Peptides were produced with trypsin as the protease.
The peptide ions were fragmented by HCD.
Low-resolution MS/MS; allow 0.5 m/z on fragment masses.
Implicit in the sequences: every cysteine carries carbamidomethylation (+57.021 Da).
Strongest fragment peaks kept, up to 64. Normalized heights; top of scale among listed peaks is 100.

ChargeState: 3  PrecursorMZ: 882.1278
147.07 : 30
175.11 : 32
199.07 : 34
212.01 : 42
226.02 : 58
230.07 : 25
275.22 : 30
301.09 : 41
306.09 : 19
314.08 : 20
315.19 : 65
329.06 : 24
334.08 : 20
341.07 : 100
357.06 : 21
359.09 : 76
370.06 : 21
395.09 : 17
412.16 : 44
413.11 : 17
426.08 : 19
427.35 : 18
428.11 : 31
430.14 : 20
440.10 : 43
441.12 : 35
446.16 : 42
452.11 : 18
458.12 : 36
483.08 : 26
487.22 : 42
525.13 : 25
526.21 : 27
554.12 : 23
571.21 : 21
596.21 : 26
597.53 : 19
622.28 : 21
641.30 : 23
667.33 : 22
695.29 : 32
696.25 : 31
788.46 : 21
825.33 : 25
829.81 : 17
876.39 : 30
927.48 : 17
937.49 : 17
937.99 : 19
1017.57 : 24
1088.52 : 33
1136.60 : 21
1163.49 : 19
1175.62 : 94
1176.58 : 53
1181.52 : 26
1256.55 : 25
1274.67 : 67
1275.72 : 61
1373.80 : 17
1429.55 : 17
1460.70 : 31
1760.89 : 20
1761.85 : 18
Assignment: ENDVIISIN[Deamidated]GQSVVSANDVSDVIKK 0.90; ENDVIISINGQ[Deamidated]SVVSANDVSDVIKK 0.05
The site of the modification is ambiguous.
Modifications: deamidation on N9
Formula: C112H190N30O43
Precursor error: +0.5 ppm
Bond coverage: 15 of 24
Order not shown by the fragments: E1-D3, I6-S7, N9-Q11, N17-D18, V19-D21, V22-I23
Assigned peaks for the leading candidate: 147.07 (y1) | 226.02 (b2-H2O) | 275.22 (y2) | 341.07 (b3-H2O) | 359.09 (b3) | 430.14 (a4) | 440.10 (b4-H2O) | 458.12 (b4) | 487.22 (y4) | 554.12 (b5-NH3) | 571.21 (b5) | 667.33 (b6-NH3) | 788.46 (y7) | 876.39 (p-H2O+++) | 937.99 (y18++) | 1017.57 (y9) | 1088.52 (y10) | 1175.62 (y11) | 1176.58 (y11 isotope) | 1274.67 (y12) | 1275.72 (y12 isotope) | 1373.80 (y13) | 1460.70 (y14) | 1760.89 (y17) | 1761.85 (y17 isotope)